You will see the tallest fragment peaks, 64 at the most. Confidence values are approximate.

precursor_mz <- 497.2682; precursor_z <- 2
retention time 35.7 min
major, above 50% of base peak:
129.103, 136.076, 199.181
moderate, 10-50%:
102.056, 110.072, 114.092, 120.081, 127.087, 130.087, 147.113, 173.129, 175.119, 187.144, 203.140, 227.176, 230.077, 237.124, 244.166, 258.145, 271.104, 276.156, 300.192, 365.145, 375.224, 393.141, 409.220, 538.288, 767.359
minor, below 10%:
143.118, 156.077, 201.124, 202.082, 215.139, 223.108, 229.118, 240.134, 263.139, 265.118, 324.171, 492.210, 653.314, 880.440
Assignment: LINDYVEK
Match probability: 0.99
Mods: none
Elemental formula: C45H72N10O15
Theoretical neutral mass: 992.5179 Da
Bond coverage: 7 of 7
Protein match: Serpin family A member 3 (SERPINA3, F6ZLR1)
Measured neutral mass: 992.522 Da
Annotated peaks: imm(E) at 102.056, y_1-H2O+ at 129.103, y_1-NH3+ at 130.087, imm(Y) at 136.076, y_1+ at 147.113, a_2+ at 199.181, int VE-CO at 201.124, int ND-CO at 202.082, b_2+ at 227.176, int VE at 229.118, int ND at 230.077, y_2-H2O+ at 258.145, int YV at 263.139, y_2+ at 276.156, y_3+ at 375.224, int NDY at 393.141, int NDYV at 492.210, y_4+ at 538.288, y_5+ at 653.314, y_6+ at 767.359, y_7+ at 880.440

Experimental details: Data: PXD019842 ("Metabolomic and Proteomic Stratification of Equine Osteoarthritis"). The sample analysed here came from Equus caballus. Synovial fluid treated with hyaluronidase and filtered; native or ProteoMiner-depleted; trypsin (plus Lys-C for depleted) digestion; nanoLC Q Exactive, 60, 90 or 120 min gradients. Protease: trypsin. The measurements were made on Q Exactive.